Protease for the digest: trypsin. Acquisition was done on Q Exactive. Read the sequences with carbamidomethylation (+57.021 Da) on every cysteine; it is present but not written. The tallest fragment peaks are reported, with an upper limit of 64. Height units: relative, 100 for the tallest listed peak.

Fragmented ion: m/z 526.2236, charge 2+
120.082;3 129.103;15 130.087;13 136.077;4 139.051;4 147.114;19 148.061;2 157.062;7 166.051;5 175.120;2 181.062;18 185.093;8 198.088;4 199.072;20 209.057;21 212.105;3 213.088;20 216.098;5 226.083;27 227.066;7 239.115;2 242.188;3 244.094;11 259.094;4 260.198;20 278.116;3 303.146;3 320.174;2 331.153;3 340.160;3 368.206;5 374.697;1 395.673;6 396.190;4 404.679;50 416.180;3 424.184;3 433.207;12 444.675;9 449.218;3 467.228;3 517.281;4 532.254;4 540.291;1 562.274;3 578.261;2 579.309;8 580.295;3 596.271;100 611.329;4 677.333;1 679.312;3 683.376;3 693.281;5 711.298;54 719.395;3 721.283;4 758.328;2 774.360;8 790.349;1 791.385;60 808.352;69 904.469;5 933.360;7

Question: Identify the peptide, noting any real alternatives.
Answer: ENPDYREE
Certainty: high, 99%
Runners-up: none

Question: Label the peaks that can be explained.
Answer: 136.077 immonium Y, 148.061 y1, 185.093 PD-CO internal, 212.105 NP internal, 213.088 PD internal, 216.098 a2, 226.083 b2-H2O, 227.066 b2-NH3, 244.094 b2, 259.094 y2-H2O, 320.174 YR internal, 395.673 y6-H2O^2, 404.679 y6^2, 416.180 y3-NH3, 433.207 y3, 449.218 YRE internal, 532.254 PDYR internal, 578.261 y4-H2O, 596.271 y4, 693.281 y5-H2O, 711.298 y5, 808.352 y6

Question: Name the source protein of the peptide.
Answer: 26S proteasome non-ATPase regulatory subunit 2 homolog A (RPN1A, Q9SIV2), residues 884 to 891 (shared; other genes: 3).

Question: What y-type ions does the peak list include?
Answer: y1, y3, y4, y5 and y6.

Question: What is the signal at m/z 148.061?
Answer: mz=148.061; ion=y1; description=the last residue (E), charge 1+